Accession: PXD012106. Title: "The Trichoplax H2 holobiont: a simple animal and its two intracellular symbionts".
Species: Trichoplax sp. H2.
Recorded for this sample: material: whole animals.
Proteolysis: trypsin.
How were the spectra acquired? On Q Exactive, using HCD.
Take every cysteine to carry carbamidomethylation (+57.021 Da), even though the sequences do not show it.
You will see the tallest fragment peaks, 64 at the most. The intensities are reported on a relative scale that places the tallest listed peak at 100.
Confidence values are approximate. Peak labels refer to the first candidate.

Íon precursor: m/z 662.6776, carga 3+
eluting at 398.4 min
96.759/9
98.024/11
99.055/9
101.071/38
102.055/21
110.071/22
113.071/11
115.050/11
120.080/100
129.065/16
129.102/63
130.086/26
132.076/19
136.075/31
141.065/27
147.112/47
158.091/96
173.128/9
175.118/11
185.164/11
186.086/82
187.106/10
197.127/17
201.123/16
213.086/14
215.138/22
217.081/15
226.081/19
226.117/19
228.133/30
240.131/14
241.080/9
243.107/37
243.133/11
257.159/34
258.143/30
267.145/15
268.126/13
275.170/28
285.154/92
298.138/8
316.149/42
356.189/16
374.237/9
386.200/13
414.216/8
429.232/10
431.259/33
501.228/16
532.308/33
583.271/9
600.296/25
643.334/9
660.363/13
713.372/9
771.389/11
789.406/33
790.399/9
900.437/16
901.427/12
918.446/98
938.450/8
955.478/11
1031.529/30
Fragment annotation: 101.071: imm(Q); 102.055: imm(E); 129.102: y1-H2O; 130.086: y1-NH3; 147.112: y1; 158.091: a2; 173.128: int. VT-CO; 186.086: b2; 201.123: int. VT; 215.138: int. IE-CO; 217.081: int. TD; 228.133: int. LN; 243.107: int. NQ; 243.133: int. IE; 257.159: a3; 258.143: y2-NH3; 267.145: b3-H2O; 268.126: b3-NH3; 275.170: y2; 285.154: b3; 298.138: int. VTD-H2O; 316.149: int. VTD; 356.189: int. LNQ; 374.237: y3; 386.200: b4; 429.232: int. TDVL; 431.259: y4; 501.228: b5; 532.308: y5; 583.271: b6-NH3; 600.296: b6; 643.334: y6-NH3; 660.363: y6; 713.372: b7; 771.389: y7-H2O; 789.406: y7; 900.437: y8-H2O; 901.427: y8-NH3; 918.446: y8; 938.450: b9-NH3; 955.478: b9; 1031.529: y9
Sequence: NAVTDVLNQIEEQTGVQK - 99%
Elemental formula: C83H140N24O32
Precursor error: +2.2 ppm
Matched intensity: 74%
Neutral mass: 1985.011 Da